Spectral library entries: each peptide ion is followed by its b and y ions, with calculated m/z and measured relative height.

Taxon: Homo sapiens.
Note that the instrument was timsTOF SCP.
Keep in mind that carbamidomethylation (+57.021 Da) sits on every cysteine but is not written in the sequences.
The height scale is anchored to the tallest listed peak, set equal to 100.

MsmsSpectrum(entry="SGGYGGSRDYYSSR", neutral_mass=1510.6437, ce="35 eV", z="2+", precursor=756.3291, peak_list=[(349.183, 40.9, "y3"), (365.146, 100.0, "b4"), (512.246, 61.3, "y4"), (675.310, 50.5, "y5"), (790.337, 43.0, "y6"), (837.349, 40.9, "b9")])

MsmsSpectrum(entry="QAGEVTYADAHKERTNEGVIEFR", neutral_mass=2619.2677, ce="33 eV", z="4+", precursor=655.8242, peak_list=[(200.103, 6.4, "b2"), (257.124, 9.5, "b3"), (282.661, 7.9, "y4++"), (322.187, 89.6, "y2"), (332.195, 2.9, "y5++"), (386.167, 11.0, "b4"), (451.230, 18.7, "y3"), (482.248, 6.0, "y8++"), (485.235, 7.3, "b5"), (564.314, 33.7, "y4"), (572.257, 9.1, "b11++"), (586.283, 10.0, "b6"), (610.823, 27.1, "y10++"), (636.304, 1.3, "b12++"), (663.382, 13.6, "y5"), (675.344, 46.4, "y11++"), (720.404, 30.5, "y6"), (739.392, 96.7, "y12++"), (749.346, 6.1, "b7"), (778.876, 2.4, "b14++"), (807.921, 66.5, "y13++"), (820.384, 7.9, "b8"), (829.400, 10.8, "b15++"), (843.440, 86.5, "y14++"), (849.446, 12.4, "y7"), (886.422, 7.8, "b16++"), (900.953, 63.8, "y15++"), (935.411, 3.8, "b9"), (936.472, 100.0, "y16++"), (963.489, 6.9, "y8"), (979.454, 1.1, "b18++"), (1018.003, 72.6, "y17++"), (1028.988, 1.1, "b19++"), (1064.537, 17.7, "y9"), (1068.527, 65.3, "y18++"), (1085.530, 3.3, "b20++"), (1118.061, 15.3, "y19++"), (1182.583, 6.5, "y20++"), (1211.093, 2.9, "y21++"), (1220.638, 1.3, "y10"), (1223.585, 1.3, "b22++"), (1271.601, 2.8, "b12")])

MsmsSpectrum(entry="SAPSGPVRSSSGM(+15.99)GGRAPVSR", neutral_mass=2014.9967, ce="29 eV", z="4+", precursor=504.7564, peak_list=[(361.219, 59.7, "y3"), (400.230, 72.7, "y8++"), (420.222, 57.1, "b9++"), (458.272, 77.9, "y4"), (502.259, 87.0, "y10++"), (529.309, 100.0, "y5"), (632.807, 88.3, "y13++"), (744.355, 13.0, "b16++")])

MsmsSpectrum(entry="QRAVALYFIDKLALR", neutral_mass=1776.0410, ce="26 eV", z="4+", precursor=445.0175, peak_list=[(356.204, 48.0, "b3"), (359.240, 50.0, "y3"), (414.769, 73.0, "y7++"), (455.272, 91.0, "b4"), (472.324, 57.0, "y4"), (488.303, 100.0, "y8++"), (526.310, 65.0, "b5"), (569.835, 56.0, "y9++"), (600.419, 77.0, "y5"), (639.394, 19.0, "b6"), (715.446, 44.0, "y6"), (802.457, 53.0, "b7"), (828.530, 18.0, "y7"), (1251.746, 44.0, "y10")])